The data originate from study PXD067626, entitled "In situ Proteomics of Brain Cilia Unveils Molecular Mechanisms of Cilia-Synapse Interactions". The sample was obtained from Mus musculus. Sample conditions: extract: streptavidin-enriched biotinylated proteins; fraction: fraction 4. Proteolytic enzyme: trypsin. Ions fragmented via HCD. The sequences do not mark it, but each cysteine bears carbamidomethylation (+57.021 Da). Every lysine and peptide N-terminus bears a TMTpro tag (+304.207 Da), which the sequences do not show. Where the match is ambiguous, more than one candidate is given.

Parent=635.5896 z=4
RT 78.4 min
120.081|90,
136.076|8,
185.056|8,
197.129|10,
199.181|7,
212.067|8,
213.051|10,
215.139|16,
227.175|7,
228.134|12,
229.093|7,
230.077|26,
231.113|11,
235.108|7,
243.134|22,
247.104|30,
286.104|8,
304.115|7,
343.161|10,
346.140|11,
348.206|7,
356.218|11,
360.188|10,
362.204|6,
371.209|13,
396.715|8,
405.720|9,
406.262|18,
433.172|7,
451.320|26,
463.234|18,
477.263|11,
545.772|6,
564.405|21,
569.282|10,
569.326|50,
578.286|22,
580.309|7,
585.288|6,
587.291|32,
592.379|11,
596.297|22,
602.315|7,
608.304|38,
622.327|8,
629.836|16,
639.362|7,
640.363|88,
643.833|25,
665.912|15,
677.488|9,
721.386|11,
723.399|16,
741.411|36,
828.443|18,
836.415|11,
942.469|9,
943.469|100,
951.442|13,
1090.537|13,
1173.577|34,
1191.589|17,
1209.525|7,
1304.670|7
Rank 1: DGMLDDEEFALANHLIK
Confidence in the match: almost certain
Not ruled out: none
Chemical formula: C100[13C]14H181N23[15N]4O35S; Explained intensity: 24%; Cleavages seen: 10 of 16; Species: Mus musculus; Neutral mass: 2538.329 Da; Stretches of unproven order: D1-G2, A10-H14
Assigned peaks:
451.320: y1 +K
564.405: y2 +I
677.488: y3 +L
592.379: y8++
665.912: y9++ +F
477.263: b2 +DG
608.304: b3 +M
721.386: b4 +L
836.415: b5 +D
951.442: b6 +D
1209.525: b8 +EE
580.309: a3
120.081: imm(F)